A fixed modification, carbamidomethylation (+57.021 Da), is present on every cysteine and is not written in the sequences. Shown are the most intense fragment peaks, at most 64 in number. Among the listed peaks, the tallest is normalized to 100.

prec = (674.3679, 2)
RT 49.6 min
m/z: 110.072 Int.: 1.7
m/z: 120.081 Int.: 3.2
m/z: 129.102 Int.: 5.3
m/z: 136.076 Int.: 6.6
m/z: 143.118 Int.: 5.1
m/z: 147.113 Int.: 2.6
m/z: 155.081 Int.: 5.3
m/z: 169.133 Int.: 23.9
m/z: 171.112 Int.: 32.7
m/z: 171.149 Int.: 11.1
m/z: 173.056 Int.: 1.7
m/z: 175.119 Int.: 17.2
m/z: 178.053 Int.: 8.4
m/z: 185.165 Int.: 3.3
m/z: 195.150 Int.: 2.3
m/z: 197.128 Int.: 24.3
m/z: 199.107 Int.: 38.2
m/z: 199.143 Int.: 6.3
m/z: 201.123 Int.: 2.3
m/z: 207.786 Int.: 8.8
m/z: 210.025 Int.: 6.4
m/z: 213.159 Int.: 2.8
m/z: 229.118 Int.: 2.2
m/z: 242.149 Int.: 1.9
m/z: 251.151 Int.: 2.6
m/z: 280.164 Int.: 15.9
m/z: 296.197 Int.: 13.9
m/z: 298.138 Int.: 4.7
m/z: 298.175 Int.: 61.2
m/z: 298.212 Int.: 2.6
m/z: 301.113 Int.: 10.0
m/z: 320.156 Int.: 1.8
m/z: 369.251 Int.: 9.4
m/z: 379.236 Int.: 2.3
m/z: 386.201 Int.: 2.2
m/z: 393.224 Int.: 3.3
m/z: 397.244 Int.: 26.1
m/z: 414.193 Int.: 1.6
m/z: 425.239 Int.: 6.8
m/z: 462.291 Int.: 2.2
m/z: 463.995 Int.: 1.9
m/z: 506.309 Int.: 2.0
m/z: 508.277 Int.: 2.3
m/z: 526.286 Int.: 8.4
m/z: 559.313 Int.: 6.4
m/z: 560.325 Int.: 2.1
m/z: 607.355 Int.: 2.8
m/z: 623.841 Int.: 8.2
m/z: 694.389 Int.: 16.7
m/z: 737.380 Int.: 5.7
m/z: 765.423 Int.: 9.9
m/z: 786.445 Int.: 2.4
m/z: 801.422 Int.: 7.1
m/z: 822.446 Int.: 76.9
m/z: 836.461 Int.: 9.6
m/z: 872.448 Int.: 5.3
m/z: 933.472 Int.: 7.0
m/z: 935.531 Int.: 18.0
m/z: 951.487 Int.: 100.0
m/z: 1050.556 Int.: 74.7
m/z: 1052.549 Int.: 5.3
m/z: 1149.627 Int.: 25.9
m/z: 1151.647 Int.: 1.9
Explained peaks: y1 (175.119); y3 (393.224); y4 (506.309); y5 (607.355); y6 (694.389); y7 (765.423); y8 (822.446); y9 (951.487); y10 (1050.556); y11 (1149.627); y12 2+ (623.841); b2 (199.107); b3 (298.175); b4 (397.244); b5 (526.286); y9-H2O (933.472); b3-H2O (280.164); b4-H2O (379.236); b5-H2O (508.277); a2 (171.112); a4 (369.251); internal PV-CO (169.133); internal VV-CO (171.149); internal PV (197.128); internal VV (199.143); internal VE-CO (201.123); internal VE (229.118); internal PVV (296.197); internal PVVE (425.239); imm(F) (120.081)
Peptide: TPVVEGASTLAFR (secure)
Modifications: none
Chemical formula: C60H98N16O19
Share of listed intensity explained: 80%

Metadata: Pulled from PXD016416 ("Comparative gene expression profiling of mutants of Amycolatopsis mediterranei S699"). Source organism: Amycolatopsis mediterranei S699. The sample: material: cells. The digest was prepared with trypsin. Analysis was carried out on Q Exactive.